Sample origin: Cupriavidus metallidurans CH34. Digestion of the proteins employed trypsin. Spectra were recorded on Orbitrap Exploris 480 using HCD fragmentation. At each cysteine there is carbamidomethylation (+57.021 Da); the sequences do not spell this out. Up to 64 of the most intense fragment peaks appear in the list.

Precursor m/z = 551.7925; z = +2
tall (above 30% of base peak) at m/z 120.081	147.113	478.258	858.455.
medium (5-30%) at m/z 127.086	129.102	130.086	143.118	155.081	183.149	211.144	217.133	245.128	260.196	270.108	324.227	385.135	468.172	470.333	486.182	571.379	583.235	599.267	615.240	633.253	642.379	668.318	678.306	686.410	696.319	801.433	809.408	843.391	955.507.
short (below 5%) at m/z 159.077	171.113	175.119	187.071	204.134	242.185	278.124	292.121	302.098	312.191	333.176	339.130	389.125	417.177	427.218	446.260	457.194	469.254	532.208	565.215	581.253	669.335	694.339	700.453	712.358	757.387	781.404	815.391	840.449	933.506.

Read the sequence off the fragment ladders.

For the precursor at m/z 551.7925 in charge state 2+, the neutral mass is 1101.570 Da.

y series, C-terminal end first, starting from the mass of water plus a proton (19.018):
y1 147.113: +128.095 = K
y2 260.196: +113.083 = L/I
y4 470.333: +210.137 = a gap, perhaps L/I + P
y5 571.379: +101.046 = T
y6 686.410: +115.031 = D
y7 801.433: +115.023 = D
y8 858.455: +57.022 = G
y9 955.507: +97.052 = P
Last y -> MH+ (whole peptide): 147.07 = F

b series | from N-terminus | start H+ (1.007):
b2 245.128: +244.121 = a gap, perhaps F + P, or L/I + M
b4 417.177: +172.049 = a gap, perhaps D + G
b5 532.208: +115.031 = D
b6 633.253: +101.045 = T
b8 843.391: +210.138 = a gap, perhaps L/I + P
Last b -> MH+ - H2O (whole peptide): 241.18 = a gap, perhaps K + L/I

Partial sequence: FPGDDT<210.138>LK. Read L as L or I.

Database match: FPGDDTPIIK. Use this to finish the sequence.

- PI: calculated 210.137, observed 210.138
Whole peptide: calculated 1101.571 Da, measured 1101.570.

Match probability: 0.99
Fragment matches: {"120.081": "imm(F)", "127.086": "internal-PG-28", "129.102": "y1-18", "130.086": "y1-17", "147.113": "y1", "155.081": "internal-PG", "183.149": "internal-PI-28", "211.144": "internal-PI", "217.133": "a2", "242.185": "y2-18", "245.128": "b2", "260.196": "y2", "270.108": "internal-PGD", "312.191": "internal-TPI", "324.227": "internal-PII", "385.135": "internal-PGDD", "417.177": "b4", "427.218": "internal-DTPI", "469.254": "y9-18^2", "470.333": "y4", "478.258": "y9^2", "486.182": "internal-PGDDT", "532.208": "b5", "571.379": "y5", "583.235": "internal-PGDDTP", "615.240": "b6-18", "633.253": "b6", "686.410": "y6", "801.433": "y7", "815.391": "a8", "840.449": "y8-18", "843.391": "b8", "858.455": "y8", "955.507": "y9"}